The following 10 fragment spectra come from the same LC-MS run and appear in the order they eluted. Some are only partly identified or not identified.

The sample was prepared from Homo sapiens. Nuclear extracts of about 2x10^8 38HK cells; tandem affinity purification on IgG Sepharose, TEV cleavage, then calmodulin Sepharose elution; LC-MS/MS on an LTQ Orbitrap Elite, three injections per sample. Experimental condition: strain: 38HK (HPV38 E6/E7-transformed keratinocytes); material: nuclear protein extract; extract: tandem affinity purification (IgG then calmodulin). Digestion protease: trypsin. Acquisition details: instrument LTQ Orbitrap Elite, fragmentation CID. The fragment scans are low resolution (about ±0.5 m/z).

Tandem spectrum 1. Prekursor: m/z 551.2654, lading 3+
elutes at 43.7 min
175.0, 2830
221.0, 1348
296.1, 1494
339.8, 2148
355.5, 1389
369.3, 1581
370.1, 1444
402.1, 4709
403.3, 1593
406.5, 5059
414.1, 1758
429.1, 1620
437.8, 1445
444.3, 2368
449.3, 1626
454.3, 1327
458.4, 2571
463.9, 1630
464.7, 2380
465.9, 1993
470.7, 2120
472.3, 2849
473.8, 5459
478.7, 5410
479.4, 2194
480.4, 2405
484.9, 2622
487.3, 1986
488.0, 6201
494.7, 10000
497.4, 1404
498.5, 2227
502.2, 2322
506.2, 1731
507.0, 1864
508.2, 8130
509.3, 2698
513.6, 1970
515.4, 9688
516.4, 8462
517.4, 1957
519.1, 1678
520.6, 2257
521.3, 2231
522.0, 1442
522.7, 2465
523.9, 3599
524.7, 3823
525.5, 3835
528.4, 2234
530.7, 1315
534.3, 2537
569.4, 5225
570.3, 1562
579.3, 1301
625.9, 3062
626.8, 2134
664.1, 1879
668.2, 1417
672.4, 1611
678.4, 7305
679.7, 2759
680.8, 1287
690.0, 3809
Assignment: RHGDEDTYYLQVR
Probability: 99%
Annotated peaks:
y4	515.4
y5	678.4
b8 2+	488.0
b9 2+	569.4
b7 2+	406.5
y3	402.1
b11 2+	690.0
b10 2+	625.9
y1	175.0
y11 2+	679.7
y3 isotope	403.3
b6 2+	355.5

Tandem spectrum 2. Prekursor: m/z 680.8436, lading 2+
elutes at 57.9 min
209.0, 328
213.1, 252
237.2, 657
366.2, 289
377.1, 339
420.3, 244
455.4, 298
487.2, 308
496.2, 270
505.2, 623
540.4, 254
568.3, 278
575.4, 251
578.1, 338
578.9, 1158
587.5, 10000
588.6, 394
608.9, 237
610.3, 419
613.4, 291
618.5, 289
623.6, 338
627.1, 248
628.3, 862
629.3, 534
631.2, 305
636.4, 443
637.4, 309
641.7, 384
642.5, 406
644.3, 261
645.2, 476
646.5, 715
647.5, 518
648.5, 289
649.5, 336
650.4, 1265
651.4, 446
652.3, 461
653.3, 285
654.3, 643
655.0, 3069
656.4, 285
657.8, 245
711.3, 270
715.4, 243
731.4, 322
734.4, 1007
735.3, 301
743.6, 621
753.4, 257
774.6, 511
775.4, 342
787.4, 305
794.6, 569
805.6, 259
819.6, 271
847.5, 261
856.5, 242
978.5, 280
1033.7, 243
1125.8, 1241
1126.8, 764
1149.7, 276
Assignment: VIDC[Carbamidomethyl]VVGLQDDK
Probability: 95%
Annotated peaks:
b5	587.5
y4	505.2
b7	743.6
y7	774.6
b5 isotope	588.6
y5	618.5
y9	1033.7

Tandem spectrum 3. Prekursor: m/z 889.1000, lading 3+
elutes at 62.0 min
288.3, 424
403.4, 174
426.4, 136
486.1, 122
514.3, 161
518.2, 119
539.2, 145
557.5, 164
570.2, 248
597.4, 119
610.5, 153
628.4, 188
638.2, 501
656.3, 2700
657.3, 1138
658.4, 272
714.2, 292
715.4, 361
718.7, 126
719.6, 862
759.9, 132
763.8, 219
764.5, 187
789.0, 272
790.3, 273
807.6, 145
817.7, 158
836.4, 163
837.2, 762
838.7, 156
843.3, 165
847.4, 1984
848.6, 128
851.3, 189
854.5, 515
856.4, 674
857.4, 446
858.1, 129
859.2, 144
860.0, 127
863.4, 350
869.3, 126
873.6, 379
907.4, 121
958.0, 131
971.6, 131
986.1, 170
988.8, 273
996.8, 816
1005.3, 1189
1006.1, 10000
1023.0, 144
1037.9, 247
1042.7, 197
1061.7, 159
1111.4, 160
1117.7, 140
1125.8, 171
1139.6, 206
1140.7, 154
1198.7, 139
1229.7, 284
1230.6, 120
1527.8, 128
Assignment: GVADDVVPPGPGPAPEAPAQEGPGSGSPR
Probability: 90%
Annotated peaks:
b7	656.3
b19 2+	847.4
b22 2+ or y22 2+	1005.3
b7-H2O	638.2
y8	714.2
b14	1229.7
y12 2+	570.2
b17 2+	763.8
y12	1139.6
y12 isotope	1140.7
b14 isotope	1230.6

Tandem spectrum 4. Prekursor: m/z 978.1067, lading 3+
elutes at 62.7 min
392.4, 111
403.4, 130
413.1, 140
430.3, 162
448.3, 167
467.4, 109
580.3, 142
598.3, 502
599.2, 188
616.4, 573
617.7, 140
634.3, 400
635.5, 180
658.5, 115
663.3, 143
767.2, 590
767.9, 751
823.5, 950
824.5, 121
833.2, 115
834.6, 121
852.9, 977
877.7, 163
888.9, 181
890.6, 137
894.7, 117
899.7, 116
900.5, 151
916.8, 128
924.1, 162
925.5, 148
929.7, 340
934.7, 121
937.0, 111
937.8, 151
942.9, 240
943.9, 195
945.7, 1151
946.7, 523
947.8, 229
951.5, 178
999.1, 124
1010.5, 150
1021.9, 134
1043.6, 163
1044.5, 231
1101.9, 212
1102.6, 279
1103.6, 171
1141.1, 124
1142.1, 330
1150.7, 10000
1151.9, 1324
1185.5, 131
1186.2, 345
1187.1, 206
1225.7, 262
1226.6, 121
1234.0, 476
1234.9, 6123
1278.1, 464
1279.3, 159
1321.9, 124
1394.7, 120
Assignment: FSGSSPAPPSQPQGLSYAEDAAEHENMK
Probability: 90%
Annotated peaks:
y17 2+	945.7
y23 3+	823.5
y21 3+	767.2
b7-H2O	616.4
y23 2+	1234.0
b7	634.3
y9	1044.5
y20 2+	1101.9
b7 isotope	635.5

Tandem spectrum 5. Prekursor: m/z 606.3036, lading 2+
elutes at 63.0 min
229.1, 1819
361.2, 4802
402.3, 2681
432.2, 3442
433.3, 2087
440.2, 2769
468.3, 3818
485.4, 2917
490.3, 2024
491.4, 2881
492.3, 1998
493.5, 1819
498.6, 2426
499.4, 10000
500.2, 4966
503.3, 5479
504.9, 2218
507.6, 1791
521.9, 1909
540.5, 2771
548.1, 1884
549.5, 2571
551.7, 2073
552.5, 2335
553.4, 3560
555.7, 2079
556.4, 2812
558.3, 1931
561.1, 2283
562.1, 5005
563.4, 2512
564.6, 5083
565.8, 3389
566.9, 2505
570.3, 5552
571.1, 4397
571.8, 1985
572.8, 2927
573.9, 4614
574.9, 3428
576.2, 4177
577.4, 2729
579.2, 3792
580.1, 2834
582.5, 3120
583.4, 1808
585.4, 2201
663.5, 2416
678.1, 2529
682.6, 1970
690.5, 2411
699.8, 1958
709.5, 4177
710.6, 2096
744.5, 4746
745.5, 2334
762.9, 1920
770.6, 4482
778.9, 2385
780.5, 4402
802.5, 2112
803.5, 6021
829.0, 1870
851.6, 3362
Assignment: [Gln->pyro-Glu]-QENIQLAADAR
Probability: 90%
Annotated peaks:
y5	503.3
y3	361.2
y7	744.5
b7	780.5
b6	709.5
b4	468.3
y4	432.2
b8	851.6
y7 isotope	745.5
b6 isotope	710.6

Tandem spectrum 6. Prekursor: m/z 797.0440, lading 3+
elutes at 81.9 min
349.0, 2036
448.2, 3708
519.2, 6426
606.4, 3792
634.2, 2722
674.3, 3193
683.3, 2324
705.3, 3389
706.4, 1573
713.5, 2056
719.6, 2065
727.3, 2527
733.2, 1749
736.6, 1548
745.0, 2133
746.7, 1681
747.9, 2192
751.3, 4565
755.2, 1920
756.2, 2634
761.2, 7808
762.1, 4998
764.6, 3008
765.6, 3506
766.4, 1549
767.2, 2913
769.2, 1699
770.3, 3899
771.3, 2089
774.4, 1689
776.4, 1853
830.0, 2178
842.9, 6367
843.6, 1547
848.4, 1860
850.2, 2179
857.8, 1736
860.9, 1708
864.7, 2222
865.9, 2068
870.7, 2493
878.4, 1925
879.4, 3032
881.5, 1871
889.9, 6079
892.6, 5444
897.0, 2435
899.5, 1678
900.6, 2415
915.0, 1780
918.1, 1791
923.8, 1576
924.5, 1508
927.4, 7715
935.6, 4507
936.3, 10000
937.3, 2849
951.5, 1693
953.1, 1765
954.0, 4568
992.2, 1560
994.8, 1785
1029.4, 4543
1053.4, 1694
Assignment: GC[Carbamidomethyl]SDVDPGIQGVVTDLAVSDAGEK
Probability: 90%
Annotated peaks:
y19 2+ or b19 2+	936.3
y5 or b5	519.2
b17 2+	842.9
b18 2+	892.6
b10	1029.4
b8-H2O	770.3
y6	606.4
y7	705.3
b6	634.2
y17 2+	830.0
y15 2+	745.0
b8-H2O isotope	771.3
y18 2+	878.4
y8	776.4
y7 isotope	706.4

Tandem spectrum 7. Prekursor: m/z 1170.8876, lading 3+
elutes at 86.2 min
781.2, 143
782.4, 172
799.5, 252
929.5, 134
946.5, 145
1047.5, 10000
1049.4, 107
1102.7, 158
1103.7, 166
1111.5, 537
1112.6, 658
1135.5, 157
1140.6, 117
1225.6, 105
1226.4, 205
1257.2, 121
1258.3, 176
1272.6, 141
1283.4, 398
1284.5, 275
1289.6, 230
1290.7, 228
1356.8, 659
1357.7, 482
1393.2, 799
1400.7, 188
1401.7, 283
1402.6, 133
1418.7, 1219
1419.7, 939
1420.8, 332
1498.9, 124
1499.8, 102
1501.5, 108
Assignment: EENIELAFDDLEPPTDDSVAAVDQASHQSLVR
Probability: 60%
Annotated peaks:
b12	1418.7
b12 isotope	1419.7
y25 2+	1356.8
y21 2+	1111.5
y24 2+	1283.4
b12-NH3	1401.7
b7	799.5
b11	1289.6
b11 isotope	1290.7
b12-NH3 isotope	1402.6

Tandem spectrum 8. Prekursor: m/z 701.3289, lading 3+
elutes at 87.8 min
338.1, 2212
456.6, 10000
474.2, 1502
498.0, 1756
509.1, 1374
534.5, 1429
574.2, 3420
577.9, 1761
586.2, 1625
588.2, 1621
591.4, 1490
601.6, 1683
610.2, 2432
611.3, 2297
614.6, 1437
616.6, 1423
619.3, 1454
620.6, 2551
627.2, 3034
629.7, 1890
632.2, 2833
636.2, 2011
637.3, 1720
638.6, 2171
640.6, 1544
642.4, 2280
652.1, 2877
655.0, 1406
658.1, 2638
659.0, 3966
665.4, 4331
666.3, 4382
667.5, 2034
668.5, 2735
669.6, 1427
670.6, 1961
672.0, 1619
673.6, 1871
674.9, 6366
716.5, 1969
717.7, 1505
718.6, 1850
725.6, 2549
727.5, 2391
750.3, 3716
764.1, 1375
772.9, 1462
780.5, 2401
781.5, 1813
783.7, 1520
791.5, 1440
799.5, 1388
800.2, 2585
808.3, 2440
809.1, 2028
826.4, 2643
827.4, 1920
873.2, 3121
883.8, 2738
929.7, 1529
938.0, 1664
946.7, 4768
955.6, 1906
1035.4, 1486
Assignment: EDELYEAAIIETNC[Carbamidomethyl]IYR
Probability: 99%
Annotated peaks:
b10 2+	574.2
y10 2+	627.2
y6	826.4
y5	725.6
y2	338.1
y7 or b16-H2O 2+	955.6
y15 2+	929.7
y9 2+	591.4

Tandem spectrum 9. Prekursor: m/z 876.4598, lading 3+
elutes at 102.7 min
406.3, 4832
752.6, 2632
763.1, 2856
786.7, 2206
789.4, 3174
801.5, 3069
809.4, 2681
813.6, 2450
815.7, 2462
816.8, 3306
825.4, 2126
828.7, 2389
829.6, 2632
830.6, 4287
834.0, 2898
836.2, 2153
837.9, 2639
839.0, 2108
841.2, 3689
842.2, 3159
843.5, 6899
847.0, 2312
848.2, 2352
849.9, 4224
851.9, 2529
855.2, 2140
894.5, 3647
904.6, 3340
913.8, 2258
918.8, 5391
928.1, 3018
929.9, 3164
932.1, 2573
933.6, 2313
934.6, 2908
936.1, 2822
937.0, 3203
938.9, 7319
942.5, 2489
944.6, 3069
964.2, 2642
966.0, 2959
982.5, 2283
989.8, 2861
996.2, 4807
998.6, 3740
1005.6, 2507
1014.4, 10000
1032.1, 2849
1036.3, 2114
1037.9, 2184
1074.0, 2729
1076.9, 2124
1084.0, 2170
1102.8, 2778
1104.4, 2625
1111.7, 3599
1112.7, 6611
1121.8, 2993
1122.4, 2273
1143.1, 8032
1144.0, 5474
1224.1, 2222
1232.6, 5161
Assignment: IIC[Carbamidomethyl]TITPVSFDETLTALQFASTAK
Probability: 60%
Annotated peaks:
y19 2+	1014.4
b17 2+	938.9
y4	406.3
b20 2+	1111.7
b20-H2O 2+	1102.8
y7	752.6

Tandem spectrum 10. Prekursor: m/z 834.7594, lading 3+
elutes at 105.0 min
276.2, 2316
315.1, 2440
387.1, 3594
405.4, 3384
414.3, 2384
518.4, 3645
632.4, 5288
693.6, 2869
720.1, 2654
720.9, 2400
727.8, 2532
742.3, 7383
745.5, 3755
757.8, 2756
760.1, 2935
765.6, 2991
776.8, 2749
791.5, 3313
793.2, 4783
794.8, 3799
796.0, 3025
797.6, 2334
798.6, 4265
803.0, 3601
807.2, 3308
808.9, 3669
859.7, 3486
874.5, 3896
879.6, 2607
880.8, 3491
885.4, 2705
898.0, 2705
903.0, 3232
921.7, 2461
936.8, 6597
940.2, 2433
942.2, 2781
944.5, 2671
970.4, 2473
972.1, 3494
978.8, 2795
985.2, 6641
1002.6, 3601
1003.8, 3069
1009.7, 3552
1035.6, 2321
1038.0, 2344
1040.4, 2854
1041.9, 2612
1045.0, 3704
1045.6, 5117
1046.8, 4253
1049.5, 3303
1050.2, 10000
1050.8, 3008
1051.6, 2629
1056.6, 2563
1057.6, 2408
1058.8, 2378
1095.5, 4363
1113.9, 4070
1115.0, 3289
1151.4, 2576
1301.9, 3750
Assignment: NSLVAEEAELMITVQELNLEEK
Probability: 99%
Annotated peaks:
y5	632.4
y7	874.5
y6	745.5
y18 2+	1045.0
y4	518.4
y8	1002.6
y17 2+	1009.7
y15 2+	880.8
y3	405.4
b19 2+	1049.5
b16 2+	879.6
y20 2+	1151.4
b10	1056.6
b3	315.1
b4	414.3
y2	276.2